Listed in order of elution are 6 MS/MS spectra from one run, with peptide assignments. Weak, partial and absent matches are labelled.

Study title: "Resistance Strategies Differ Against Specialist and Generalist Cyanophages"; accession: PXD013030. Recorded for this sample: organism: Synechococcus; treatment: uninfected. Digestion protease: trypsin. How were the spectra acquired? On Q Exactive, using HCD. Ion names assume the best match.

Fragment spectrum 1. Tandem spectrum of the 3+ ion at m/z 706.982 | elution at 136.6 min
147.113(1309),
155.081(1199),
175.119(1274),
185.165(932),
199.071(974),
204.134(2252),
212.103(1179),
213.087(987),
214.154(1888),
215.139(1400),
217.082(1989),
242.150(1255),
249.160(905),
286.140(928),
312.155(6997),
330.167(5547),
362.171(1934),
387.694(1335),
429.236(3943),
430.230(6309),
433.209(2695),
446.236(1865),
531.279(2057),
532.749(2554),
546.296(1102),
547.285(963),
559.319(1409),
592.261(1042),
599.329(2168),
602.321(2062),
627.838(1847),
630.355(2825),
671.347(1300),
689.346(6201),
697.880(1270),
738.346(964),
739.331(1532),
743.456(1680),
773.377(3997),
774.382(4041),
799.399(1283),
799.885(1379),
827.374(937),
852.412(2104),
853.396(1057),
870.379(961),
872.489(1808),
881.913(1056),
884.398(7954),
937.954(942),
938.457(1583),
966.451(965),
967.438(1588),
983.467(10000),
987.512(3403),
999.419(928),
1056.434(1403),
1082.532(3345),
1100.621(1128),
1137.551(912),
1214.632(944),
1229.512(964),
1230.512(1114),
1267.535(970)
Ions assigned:
  147.113 y1
  204.134 y2
  430.230 y4
  531.279 y5
  602.321 y6
  689.346 y7
  852.412 y8
  966.451 y9
  739.331 b6
  870.379 b7
  999.419 b8
  1056.434 b9
  1267.535 b11
  362.171 internal PYT
  592.261 internal PYTTQ(deam)
Candidates, best first:
#1 FPYTTQ(deam)MEGPNYSATPEGK	favoured, 65%
#2 FPYTTQMEGPN(deam)YSATPEGK	outside chance, 15%
The peaks do not settle the modification site.
Measured neutral mass: 2117.924 Da

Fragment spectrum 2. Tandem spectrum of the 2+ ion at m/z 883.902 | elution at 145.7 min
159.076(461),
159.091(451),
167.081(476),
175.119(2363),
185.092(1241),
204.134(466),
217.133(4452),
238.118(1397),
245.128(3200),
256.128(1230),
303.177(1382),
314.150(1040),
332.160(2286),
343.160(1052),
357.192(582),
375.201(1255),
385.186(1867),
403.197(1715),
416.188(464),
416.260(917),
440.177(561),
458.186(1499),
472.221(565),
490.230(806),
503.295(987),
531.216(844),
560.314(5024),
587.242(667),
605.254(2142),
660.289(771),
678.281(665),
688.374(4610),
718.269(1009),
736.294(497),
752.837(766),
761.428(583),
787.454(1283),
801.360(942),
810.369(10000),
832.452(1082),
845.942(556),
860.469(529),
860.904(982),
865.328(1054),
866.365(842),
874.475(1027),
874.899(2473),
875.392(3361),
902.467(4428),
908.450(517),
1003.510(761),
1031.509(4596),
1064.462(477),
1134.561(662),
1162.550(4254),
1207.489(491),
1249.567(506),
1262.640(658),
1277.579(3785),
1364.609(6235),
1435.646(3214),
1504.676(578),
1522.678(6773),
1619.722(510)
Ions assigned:
  175.119 y1
  303.177 y2
  416.260 y3
  503.295 y4
  560.314 y5
  688.374 y6
  902.467 y8
  1031.509 y9
  1162.550 y10
  1277.579 y11
  1364.609 y12
  1435.646 y13
  1522.678 y14
  1619.722 y15
  810.369 y15++
  245.128 b2
  332.160 b3
  403.197 b4
  490.230 b5
  605.254 b6
  736.294 b7
  1207.489 b11
  1504.676 y14-H2O
  752.837 y14-H2O++
  801.360 y15-H2O++
  314.150 b3-H2O
  385.186 b4-H2O
  472.221 b5-H2O
  587.242 b6-H2O
  217.133 a2
  375.201 a4
  874.899 p-H2O++
  875.392 p-NH3++
  159.076 internal SA
  167.081 internal PS-H2O
  185.092 internal PS
  238.118 internal PSA-H2O
  256.128 internal PSA
  343.160 internal S(fo)VQ
  458.186 internal PSASD
Candidates, best first:
#1 FPSASDMES(fo)VQGSIQR	probable, 90%
PTMs: formylation on S9 | Theoretical neutral mass: 1765.7941 Da | Backbone bonds with an ion: 14 of 15 | Measured neutral mass: 1765.789 Da

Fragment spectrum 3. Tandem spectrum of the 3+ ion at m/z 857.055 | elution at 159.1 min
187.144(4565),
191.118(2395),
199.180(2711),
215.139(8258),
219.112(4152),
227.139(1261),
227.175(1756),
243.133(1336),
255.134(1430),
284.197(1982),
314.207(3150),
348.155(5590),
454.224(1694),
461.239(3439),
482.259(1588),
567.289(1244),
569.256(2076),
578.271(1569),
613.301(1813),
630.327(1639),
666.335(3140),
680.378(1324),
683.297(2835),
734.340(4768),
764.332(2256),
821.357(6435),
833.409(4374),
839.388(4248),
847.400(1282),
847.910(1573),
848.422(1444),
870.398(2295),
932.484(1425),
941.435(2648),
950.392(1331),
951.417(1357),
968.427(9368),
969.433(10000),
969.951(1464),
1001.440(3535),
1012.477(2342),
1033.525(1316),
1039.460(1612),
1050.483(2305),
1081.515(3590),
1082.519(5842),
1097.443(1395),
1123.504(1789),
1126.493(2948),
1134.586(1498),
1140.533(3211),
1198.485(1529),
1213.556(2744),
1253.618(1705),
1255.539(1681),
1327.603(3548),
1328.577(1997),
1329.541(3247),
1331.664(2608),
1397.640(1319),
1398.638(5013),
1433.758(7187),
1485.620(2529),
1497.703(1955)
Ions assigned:
  578.271 y5
  764.332 y7
  821.357 y8
  968.427 y9
  1039.460 y10
  1126.493 y11
  1255.539 y12
  870.398 b8-H2O
  969.433 y9 13C
Candidates, best first:
#1 MDLSKPS(fo)TQANLESAFGGESMANR	outside chance, 10%
#2 MDLS(fo)KPSTQANLESAFGGESMANR	outside chance, 10%
#3 MDLSKPST(fo)QANLESAFGGESMANR	outside chance, 5%
#4 MDLSK(fo)PSTQANLESAFGGESMANR	outside chance, 5%
The peaks do not settle the modification site.
Measured neutral mass: 2568.143 Da

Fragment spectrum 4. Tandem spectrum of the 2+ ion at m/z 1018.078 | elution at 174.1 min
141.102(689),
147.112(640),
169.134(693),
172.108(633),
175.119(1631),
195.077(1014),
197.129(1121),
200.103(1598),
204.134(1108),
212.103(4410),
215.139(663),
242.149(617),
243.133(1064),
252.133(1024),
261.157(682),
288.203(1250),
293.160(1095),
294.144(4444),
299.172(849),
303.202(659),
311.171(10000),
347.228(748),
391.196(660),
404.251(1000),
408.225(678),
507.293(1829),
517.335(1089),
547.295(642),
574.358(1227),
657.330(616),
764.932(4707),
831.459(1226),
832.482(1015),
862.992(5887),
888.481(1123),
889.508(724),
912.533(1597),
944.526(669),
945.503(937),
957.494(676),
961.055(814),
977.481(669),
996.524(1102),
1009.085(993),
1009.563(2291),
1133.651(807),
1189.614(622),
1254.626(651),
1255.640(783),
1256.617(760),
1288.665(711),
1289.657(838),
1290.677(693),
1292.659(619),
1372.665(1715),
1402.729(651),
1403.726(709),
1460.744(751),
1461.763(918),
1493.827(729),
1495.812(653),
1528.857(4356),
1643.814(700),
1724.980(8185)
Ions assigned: none made
Candidates, best first: unidentified
Measured neutral mass: 2034.141 Da

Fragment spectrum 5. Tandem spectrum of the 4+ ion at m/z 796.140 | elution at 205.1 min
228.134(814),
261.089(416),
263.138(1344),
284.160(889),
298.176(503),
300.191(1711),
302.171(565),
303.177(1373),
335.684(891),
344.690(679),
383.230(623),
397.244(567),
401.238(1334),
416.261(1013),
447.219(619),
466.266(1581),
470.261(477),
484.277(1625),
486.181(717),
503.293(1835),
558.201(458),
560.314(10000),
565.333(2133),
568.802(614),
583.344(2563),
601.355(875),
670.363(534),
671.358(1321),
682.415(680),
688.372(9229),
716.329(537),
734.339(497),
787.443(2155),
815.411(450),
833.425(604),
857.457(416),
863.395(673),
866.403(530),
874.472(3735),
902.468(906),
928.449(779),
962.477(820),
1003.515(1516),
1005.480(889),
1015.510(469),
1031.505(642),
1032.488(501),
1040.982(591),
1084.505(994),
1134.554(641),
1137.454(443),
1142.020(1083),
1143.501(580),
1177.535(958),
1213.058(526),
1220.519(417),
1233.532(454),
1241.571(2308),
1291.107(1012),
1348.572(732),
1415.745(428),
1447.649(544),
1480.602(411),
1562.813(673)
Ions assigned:
  303.177 y2
  416.261 y3
  503.293 y4
  560.314 y5
  688.372 y6
  344.690 y6++
  787.443 y7
  874.472 y8
  1003.515 y9
  1134.554 y10
  1040.982 y19++
  1084.505 y20++
  1142.020 y21++
  1177.535 y22++
  1213.058 y23++
  1241.571 y24++
  1291.107 y25++
  300.191 b3
  401.238 b4
  601.355 b6
  1415.745 b15
  1562.813 b16
  670.363 y6-H2O
  335.684 y6-H2O++
  383.230 b4-H2O
  484.277 b5-H2O
  583.344 b6-H2O
  682.415 b7-H2O
  228.134 internal VQ
  261.089 internal ME
  284.160 internal TTV-H2O
  302.171 internal TTV
  486.181 internal PSAS(fo)D
Candidates, best first:
#1 SVITTVVGAADSASRFPSAS(fo)DMESVQGSIQR	uncertain, 40%
#2 SVITTVVGAADSASRFPS(fo)ASDMESVQGSIQR	uncertain, 40%
#3 SVITTVVGAADSAS(fo)RFPSASDMESVQGSIQR	outside chance, 5%
The peaks do not settle the modification site.
Measured neutral mass: 3180.531 Da

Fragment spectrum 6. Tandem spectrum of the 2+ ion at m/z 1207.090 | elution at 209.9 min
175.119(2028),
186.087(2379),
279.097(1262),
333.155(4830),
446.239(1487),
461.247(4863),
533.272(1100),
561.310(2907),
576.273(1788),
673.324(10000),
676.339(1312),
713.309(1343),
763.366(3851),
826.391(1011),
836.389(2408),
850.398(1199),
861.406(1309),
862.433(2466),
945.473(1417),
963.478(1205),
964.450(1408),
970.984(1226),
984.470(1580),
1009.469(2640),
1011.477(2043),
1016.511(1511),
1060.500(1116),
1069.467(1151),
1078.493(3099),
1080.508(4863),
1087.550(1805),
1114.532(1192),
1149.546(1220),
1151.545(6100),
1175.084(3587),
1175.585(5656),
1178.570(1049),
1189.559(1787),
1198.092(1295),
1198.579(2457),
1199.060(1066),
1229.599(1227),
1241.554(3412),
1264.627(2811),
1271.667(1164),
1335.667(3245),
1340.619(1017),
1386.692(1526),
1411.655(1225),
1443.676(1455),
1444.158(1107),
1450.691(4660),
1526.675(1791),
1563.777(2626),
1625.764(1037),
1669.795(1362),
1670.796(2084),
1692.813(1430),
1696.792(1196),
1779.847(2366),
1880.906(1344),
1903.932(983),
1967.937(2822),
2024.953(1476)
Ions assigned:
  175.119 y1
  561.310 y4
  676.339 y5
  763.366 y6
  862.433 y7
  1009.469 y8
  1080.508 y9
  1151.545 y10
  1264.627 y11
  1335.667 y12
  1450.691 y13
  1563.777 y14
  1692.813 y15
  1779.847 y16
  1880.906 y17
  1967.937 y18
  984.470 y18++
  1114.532 y20++
  1178.570 y21++
  186.087 b2
  333.155 b3
  446.239 b4
  533.272 b5
  850.398 b8
  963.478 b9
  1078.493 b10
  1149.546 b11
  1016.511 y9-CH4SO
  1087.550 y10-CH4SO
  1271.667 y12-CH4SO
  1903.932 y18-CH4SO
  945.473 b9-H2O
  1060.500 b10-H2O
  1386.692 b14-H2O
  1175.084 p-CH4SO++
  1198.092 p-H2O++
  1198.579 p-NH3++
  1175.585 p-CH4SO++ 13C
Candidates, best first:
#1 GQFISTSEIDALAAM(ox)VSDSNK(cam)R	favoured, 70%
Measured neutral mass: 2412.165 Da